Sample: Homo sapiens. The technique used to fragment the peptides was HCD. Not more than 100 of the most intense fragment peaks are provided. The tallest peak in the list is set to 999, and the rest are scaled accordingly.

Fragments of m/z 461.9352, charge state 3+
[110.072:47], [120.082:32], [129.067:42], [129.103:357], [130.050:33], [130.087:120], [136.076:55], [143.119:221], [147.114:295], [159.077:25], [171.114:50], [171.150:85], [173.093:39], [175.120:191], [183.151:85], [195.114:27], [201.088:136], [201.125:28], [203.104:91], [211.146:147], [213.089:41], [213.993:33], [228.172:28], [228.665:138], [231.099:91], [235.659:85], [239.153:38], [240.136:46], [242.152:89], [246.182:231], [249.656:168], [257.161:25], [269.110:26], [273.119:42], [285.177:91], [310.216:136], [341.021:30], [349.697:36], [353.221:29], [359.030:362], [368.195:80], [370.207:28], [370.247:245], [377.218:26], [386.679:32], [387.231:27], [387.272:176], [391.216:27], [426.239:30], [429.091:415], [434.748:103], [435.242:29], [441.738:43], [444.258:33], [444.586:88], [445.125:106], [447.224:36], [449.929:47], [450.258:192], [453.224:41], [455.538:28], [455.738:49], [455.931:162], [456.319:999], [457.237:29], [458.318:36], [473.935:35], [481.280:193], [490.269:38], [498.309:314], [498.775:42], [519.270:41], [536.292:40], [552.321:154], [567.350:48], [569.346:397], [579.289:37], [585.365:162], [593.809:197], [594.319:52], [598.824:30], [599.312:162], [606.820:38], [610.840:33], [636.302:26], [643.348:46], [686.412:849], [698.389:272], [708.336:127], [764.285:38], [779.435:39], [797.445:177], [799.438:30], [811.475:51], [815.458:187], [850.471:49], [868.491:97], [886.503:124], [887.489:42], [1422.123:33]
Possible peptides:
1. KQLQAETEPIVK - 99%
Modified residues: none; Elemental formula: C61H106N16O20; Calculated mass: 1382.7769 Da; Share of listed intensity explained: 64%; Backbone bonds with an ion: 9 of 11; Species: Homo sapiens; Measured neutral mass: 1382.784 Da
Fragment matches: y4 = 456.319, y6 = 686.412, b5 = 569.346, y1-H2O = 129.103, b4 = 498.309, y1 = 147.114, b6 = 698.389, b3 = 370.247, y2 = 246.182, b4-NH3 = 481.280, y7 = 815.458, y7-H2O = 797.445, b4++ = 249.656, precursor-H2O+++ = 455.931, y5 = 585.365, b5-NH3 = 552.321, internal PI = 211.146, y4++ = 228.665, internal AE = 201.088, internal PIV = 310.216, y8 = 886.503, y1-NH3 = 130.087, y8-H2O++ = 434.748, y8-H2O = 868.491, internal ET-CO = 203.104, b5++ = 285.177, internal ET = 231.099, internal QL = 242.152, internal PI-CO = 183.151, b8-H2O++ = 455.738, y5-H2O = 567.350, b2-NH3 = 240.136, y9-H2O++ = 498.775, internal ET-H2O = 213.089, internal AE-CO = 173.093, b2-H2O = 239.153, b6++ = 349.697, b11-NH3++ = 610.840, b2-H2O++ = 120.082, b7 = 799.438, y8-NH3++ = 435.242, b3-NH3 = 353.221, y2-H2O = 228.172, b7-H2O++ = 391.216, b2 = 257.161